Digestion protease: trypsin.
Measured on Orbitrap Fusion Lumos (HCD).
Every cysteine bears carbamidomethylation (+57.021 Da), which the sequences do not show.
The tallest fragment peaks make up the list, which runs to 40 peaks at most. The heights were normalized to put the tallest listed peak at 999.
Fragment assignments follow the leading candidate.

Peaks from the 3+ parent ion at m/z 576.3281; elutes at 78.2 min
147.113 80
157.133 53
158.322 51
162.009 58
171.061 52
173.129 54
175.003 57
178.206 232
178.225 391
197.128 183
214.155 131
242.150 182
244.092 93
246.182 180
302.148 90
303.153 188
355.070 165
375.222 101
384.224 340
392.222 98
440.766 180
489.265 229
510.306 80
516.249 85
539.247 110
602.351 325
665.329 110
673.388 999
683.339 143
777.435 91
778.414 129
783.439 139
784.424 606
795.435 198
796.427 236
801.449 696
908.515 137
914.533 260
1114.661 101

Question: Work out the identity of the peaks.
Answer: y1 147.11, a2 214.16, b2 242.15, internal-NE 244.09, y2 246.18, y3 375.22, y7-H2O(2+) 392.22, y4 489.27, y5 602.35, y6 673.39, b5-NH3 683.34, y7-H2O 783.44, y7-NH3 784.42, b6-H2O 795.44, b6-NH3 796.43, y7 801.45, b7-H2O 908.52, y8 914.53

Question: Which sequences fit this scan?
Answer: QLEK(gg)SLLQALNEVK
Probability correct: 99%

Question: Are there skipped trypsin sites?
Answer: No missed sites.